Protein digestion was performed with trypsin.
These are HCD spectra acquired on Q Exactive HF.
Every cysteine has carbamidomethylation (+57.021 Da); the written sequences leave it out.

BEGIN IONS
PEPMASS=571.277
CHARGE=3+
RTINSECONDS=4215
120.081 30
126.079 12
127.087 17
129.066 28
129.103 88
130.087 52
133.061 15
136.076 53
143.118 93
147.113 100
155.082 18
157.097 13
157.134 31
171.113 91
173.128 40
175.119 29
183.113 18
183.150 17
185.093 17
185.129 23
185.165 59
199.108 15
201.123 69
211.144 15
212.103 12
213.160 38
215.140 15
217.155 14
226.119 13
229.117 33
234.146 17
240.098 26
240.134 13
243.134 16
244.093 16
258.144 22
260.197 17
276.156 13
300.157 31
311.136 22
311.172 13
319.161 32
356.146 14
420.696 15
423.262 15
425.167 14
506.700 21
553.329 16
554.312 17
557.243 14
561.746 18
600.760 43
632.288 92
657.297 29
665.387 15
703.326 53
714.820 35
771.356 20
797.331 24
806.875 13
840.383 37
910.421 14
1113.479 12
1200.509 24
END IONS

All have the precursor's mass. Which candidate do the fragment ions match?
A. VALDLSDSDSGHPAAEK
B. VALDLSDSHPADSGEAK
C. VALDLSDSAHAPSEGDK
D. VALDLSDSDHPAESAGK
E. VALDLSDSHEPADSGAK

Answer: C
Looking at matched b and y ions, we get 12 for A, 10 for B, 15 for C, 10 for D and 10 for E.

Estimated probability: 0.99
Peak annotations: 147.113 is y1; 143.118 is a2; 632.288 is y6; 171.113 is b2; 129.103 is y1-H2O; 201.123 is internal LS; 703.326 is y7; 130.087 is y1-NH3; 600.760 is y12(2+); 173.128 is internal LS-CO; 840.383 is y8; 714.820 is y14(2+); 229.117 is internal LD; 319.161 is y3; 157.134 is internal AL-CO; 300.157 is internal ALD; 657.297 is y13(2+); 1200.509 is y12; 185.129 is internal AL; 771.356 is y15(2+); 183.113 is internal LS-H2O; 185.093 is internal PS; 420.696 is y8(2+); 557.243 is y11(2+); 806.875 is y16(2+); 157.097 is internal PS-CO; 1113.479 is y11